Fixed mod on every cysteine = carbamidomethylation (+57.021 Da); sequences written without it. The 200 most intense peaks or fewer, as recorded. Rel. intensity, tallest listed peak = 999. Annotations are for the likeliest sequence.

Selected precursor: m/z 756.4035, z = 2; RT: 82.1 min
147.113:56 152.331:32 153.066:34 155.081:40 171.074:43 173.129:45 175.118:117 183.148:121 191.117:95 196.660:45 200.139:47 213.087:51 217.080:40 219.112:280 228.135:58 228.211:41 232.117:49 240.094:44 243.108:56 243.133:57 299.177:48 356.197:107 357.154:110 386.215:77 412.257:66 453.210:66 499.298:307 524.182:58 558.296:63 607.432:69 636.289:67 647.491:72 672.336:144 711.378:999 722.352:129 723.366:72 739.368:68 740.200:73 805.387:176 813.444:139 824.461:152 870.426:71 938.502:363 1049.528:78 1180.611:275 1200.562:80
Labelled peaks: 175.118 y1, 386.215 y4, 499.298 y5, 711.378 y7, 824.461 y8, 938.502 y9, 1180.611 y11, 219.112 b2, 1049.528 y10-NH3, 191.117 a2, 155.081 internal-GP, 200.139 internal-LN-CO, 213.087 internal-PD, 228.135 internal-LN, 243.108 internal-NQ, 357.154 internal-NQN
Best match: FALNQNLPDLGGPR
Est. probability: 99%
Monoisotopic mass: 1510.7892 Da | Mass error: +2.1 ppm | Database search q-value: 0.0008 | Precursor neutral mass: 1510.792 Da

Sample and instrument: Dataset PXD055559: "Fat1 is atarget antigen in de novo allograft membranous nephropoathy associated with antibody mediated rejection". This sample is of Homo sapiens origin. The sample: material: kidney allograft glomeruli (laser-microdissected, FFPE). enzyme=trypsin. Measured on Q Exactive.